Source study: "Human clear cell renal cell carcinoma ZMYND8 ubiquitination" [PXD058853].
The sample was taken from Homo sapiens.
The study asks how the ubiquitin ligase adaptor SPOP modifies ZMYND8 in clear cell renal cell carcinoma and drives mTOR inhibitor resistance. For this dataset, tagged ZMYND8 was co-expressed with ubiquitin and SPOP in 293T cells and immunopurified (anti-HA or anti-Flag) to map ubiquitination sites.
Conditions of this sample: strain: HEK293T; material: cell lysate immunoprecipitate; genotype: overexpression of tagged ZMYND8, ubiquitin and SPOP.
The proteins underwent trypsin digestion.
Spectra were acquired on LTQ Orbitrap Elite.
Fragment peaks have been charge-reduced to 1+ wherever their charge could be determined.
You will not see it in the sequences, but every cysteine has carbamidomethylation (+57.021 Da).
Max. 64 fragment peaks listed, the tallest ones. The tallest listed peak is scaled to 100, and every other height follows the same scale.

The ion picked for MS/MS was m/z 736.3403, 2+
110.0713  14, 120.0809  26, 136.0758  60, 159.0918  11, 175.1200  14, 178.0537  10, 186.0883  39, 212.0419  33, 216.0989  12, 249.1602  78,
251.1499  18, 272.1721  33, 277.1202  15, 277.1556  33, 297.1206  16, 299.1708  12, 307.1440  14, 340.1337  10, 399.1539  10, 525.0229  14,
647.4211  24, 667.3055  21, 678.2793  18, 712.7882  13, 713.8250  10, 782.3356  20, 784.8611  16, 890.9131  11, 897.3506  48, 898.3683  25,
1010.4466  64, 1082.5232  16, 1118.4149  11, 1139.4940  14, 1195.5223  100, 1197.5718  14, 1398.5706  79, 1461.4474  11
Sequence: YLGQLDDSEFER (very high, 99%)
PTMs: none
Formula: C64H94N16O24
Monoisotopic mass: 1470.6627 Da
Mass error: +2.3 ppm
Matched intensity: 54%
Backbone bonds with an ion: 6 of 11
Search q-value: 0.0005
Protein match: Protein GUCD1 (GUCD1, Q96NT3)
Residues: 44-55
Observed mass: 1470.666 Da
Order not fixed by the main ion series: Y1-L2, G3-Q4, S8-E11
Assignments: {"120.0809": "imm. F", "136.0758": "imm. Y", "175.1200": "y1+", "186.0883": "internal GQ", "249.1602": "a2+", "277.1202": "internal EF", "277.1556": "b2+", "299.1708": "internal LGQ", "667.3055": "y5+", "782.3356": "y6+", "897.3506": "y7+", "1010.4466": "y8+", "1195.5223": "y10+"}